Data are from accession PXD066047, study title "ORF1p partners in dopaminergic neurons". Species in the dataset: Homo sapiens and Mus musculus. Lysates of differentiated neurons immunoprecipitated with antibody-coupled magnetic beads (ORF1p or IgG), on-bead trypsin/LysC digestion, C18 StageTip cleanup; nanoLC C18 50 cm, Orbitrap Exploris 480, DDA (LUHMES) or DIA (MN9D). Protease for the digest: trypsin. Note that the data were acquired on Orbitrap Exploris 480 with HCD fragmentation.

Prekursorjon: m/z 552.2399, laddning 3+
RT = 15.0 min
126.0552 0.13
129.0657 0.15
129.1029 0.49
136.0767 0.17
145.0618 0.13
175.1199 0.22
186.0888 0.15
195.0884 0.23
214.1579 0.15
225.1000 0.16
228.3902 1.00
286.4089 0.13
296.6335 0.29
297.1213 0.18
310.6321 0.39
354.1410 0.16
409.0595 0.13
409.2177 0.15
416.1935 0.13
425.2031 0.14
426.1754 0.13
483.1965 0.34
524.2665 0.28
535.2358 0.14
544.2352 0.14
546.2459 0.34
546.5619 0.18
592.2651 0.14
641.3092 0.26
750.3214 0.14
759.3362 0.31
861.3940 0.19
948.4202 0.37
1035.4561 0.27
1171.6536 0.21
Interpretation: HGSGSGHSSGYGQHGSR
Estimated confidence: 99%
Other possibilities: none in contention
PTMs: none; Calculated mass: 1653.6992 Da; Error: -0.8 ppm; Protein: Hornerin (HRNR, Q86YZ3); Specificity: one end was not made by the enzyme
Fragment assignments: 310.6321 b7++ | 948.4202 y9+ | 546.2459 prec-H2O+++ | 483.1965 b6+ | 759.3362 y16++ | 1035.4561 y10+ | 641.3092 y6+ | 195.0884 b2+ | 175.1199 y1+ | 861.3940 y8+ | 546.5619 prec-NH3+++ | 136.0767 immonium Y | 225.1000 HS internal | 354.1410 b8++ | 186.0888 GQ internal | 750.3214 y16-H2O++ | 426.1754 b5+ | 145.0618 GS internal